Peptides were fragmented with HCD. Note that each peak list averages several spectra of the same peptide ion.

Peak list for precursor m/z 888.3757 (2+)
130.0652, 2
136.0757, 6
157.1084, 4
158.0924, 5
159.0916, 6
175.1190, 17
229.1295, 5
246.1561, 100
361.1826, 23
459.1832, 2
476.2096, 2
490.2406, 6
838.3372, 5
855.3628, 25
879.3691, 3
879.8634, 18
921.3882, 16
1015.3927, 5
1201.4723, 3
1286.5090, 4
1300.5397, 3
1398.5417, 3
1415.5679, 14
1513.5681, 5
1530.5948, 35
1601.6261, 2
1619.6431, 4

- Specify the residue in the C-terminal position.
  Residue: arginine (R).

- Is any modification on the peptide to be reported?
  Yes. What should be reported: carbamidomethylation on C8.

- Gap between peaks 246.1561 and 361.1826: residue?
  Delta = 115.0265; match: aspartate (D) (residue mass 115.0269).

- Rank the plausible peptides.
  1. RGFEYSDC(+57.02)WVDDAR - 99%

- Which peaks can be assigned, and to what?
  175.1190: y1, 246.1561: y2, 361.1826: y3, 476.2096: y4, 921.3882: y7, 1286.5090: y10, 1619.6431: y13, 490.2406: b4, 855.3628: b7, 1015.3927: b8, 1201.4723: b9, 1300.5397: b10, 1415.5679: b11, 1530.5948: b12, 1601.6261: b13, 157.1084: y1-H2O, 158.0924: y1-NH3, 229.1295: y2-NH3, 459.1832: y4-NH3, 838.3372: b7-NH3, 1398.5417: b11-NH3, 1513.5681: b12-NH3, 879.3691: parent-H2O++, 879.8634: parent-NH3++, 136.0757: Y immonium, 159.0916: W immonium

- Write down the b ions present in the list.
  b4, b7, b8, b9, b10, b11, b12 and b13.

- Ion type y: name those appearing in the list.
  y1, y2, y3, y4, y7, y10 and y13.